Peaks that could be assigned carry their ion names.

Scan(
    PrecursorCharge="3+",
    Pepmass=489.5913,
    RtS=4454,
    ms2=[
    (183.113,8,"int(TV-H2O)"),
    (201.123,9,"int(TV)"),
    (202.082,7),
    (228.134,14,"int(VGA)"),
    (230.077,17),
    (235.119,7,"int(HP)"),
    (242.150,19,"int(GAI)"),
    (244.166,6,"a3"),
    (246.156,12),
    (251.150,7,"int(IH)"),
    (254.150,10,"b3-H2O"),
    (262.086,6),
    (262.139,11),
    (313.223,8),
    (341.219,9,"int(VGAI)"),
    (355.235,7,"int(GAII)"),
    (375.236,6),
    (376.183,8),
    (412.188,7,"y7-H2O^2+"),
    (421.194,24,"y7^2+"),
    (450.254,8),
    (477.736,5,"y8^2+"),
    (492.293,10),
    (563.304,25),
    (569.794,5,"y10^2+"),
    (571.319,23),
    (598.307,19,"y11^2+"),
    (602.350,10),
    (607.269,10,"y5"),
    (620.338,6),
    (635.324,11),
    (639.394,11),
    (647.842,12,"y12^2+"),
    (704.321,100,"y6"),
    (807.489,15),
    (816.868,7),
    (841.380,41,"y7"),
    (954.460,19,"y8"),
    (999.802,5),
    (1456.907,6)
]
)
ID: ATVGAIIHPSESER [almost certain, 99%]
Mods: none; Calculated monoisotopic mass: 1465.7525 Da; Precursor error: -0.3 ppm; Bond coverage: 7 of 13; Protein: Nudix/MutT family protein (CT0931, Q8KDW3); Position in protein: 6-19; Neutral mass: 1465.752 Da; Order not fixed by the main ion series: A1-T2, A5-I6, S10-R14

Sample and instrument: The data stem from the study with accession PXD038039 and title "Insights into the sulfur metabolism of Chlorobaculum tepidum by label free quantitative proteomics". The sample was taken from Chlorobaculum tepidum TLS. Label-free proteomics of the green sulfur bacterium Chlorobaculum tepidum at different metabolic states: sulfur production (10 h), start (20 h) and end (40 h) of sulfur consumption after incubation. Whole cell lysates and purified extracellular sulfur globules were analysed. Conditions of this sample: material: whole cell lysate; time: 40 hours post incubation. enzyme=trypsin. The fragments were produced by HCD.